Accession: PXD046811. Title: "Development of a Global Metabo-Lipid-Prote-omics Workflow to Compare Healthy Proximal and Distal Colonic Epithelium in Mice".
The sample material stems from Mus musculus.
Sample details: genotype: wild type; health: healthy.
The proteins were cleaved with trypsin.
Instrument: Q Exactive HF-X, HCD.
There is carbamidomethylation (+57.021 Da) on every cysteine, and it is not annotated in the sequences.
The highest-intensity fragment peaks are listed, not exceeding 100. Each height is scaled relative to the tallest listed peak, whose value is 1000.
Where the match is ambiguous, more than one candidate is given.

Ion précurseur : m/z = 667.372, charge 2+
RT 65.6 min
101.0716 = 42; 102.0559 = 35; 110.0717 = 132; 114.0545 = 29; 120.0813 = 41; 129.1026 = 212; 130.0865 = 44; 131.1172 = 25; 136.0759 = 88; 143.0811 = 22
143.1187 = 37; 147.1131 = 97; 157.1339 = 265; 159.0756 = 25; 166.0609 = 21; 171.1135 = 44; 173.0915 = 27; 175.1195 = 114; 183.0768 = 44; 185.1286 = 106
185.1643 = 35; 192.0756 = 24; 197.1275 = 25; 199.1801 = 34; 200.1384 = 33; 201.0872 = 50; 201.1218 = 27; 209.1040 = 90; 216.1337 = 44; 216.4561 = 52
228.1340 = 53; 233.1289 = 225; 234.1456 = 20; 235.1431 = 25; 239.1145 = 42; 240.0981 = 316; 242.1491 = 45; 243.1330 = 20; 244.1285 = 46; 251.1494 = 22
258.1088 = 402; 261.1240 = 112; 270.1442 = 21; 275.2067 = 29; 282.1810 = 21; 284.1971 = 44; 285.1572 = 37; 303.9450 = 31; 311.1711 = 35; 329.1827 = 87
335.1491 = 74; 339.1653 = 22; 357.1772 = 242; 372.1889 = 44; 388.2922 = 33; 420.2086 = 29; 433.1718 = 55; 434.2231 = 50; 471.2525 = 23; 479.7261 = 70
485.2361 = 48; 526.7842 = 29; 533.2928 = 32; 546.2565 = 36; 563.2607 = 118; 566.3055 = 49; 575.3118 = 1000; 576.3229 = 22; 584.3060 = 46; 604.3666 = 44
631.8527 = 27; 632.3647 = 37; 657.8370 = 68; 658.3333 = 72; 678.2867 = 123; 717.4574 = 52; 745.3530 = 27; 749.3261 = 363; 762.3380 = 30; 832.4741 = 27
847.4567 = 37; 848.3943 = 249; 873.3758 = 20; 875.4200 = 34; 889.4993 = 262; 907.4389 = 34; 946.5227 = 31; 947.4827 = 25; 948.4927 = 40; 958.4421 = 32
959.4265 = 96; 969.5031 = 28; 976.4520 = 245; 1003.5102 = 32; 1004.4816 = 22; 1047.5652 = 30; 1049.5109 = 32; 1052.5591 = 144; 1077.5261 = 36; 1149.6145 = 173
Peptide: ALPYGDISELKK - 99%
Modified residues: none
Elemental formula: C61H100N14O19
Calculated mass: 1332.7289 Da
Explained intensity: 35%
Bonds covered: 10 of 11
From protein: N-acetylgalactosaminyltransferase 7 (Galnt7, Q80VA0)
Protein positions: 489-500
Organism: Mus musculus
Measured neutral mass: 1332.729 Da
Order not fixed by the main ion series: S8-E9
Matched peaks:
imm. E	102.0559
y1-H2O+	129.1026
y1-NH3+	130.0865
imm. Y	136.0759
y1+	147.1131
a2+	157.1339
b2+	185.1286
y2+	275.2067
b3+	282.1810
y3+	388.2922
internal-PYGD	433.1718
y9++	526.7842
internal-PYGDI	546.2565
y10-H2O++	566.3055
y10++	575.3118
y5+	604.3666
y11++	631.8527
y6+	717.4574
y7+	832.4741
y8+	889.4993
y9+	1052.5591
y10+	1149.6145